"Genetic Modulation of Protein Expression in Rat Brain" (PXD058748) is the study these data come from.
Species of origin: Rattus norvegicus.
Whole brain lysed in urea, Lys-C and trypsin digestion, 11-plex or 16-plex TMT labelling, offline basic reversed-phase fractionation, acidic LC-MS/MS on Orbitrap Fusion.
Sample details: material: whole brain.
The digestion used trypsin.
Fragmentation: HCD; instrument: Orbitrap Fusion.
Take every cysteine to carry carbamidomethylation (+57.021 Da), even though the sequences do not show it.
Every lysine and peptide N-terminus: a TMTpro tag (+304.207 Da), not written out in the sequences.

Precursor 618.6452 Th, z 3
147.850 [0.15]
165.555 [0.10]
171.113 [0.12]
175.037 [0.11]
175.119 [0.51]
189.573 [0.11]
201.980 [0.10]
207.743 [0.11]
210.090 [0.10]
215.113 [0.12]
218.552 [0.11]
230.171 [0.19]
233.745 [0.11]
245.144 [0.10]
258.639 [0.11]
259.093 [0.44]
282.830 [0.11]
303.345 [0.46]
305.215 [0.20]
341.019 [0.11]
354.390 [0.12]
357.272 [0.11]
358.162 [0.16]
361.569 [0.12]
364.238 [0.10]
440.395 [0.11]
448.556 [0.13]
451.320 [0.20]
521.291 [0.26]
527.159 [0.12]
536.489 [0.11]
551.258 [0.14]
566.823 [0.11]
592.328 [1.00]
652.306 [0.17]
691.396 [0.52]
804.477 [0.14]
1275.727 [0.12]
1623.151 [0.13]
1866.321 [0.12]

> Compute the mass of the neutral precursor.
1852.914 Da, calculated as (m/z − 1.00728) × 3.

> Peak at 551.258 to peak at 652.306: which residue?
The residue matching the gap of 101.048 is threonine (T), residue mass 101.048.

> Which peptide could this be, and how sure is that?
TDAVINM(+15.99)HTFNDR (prob. 99%)

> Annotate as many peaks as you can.
mz,ion
175.119,y1
551.258,y4
652.306,y5
521.291,b2
592.328,b3
691.396,b4
804.477,b5
305.215,cleaved tag

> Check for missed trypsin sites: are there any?
None present.

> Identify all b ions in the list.
b2, b3, b4 and b5.